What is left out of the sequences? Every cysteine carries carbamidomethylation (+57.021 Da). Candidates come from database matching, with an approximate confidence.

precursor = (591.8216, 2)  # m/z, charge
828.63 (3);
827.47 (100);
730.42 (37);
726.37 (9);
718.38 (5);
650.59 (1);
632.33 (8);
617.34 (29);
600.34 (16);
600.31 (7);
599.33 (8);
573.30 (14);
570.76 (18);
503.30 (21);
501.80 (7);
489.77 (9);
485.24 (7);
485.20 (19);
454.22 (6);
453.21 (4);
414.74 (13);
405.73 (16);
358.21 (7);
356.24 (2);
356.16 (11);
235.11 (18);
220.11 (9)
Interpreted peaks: {"503.30": "y4+", "617.34": "y5+", "730.42": "y6+", "827.47": "y7+", "356.16": "b3+", "453.21": "b4+", "599.33": "y5-H2O+", "600.31": "y5-NH3+", "405.73": "y7-NH3++"}
Call: [Gln->pyro-Glu]-QMLPLNTNIR
Assignment confidence: 0.90
Chemical formula: C51H87N15O15S | Precursor mass error: +5.0 ppm | Cleavages seen: 4 of 9 | Observed mass: 1181.629 Da | Order not shown by the fragments: Q1-L3, T7-R10

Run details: The protein sample was treated with trypsin for digestion. For these measurements the instrument was Q Exactive.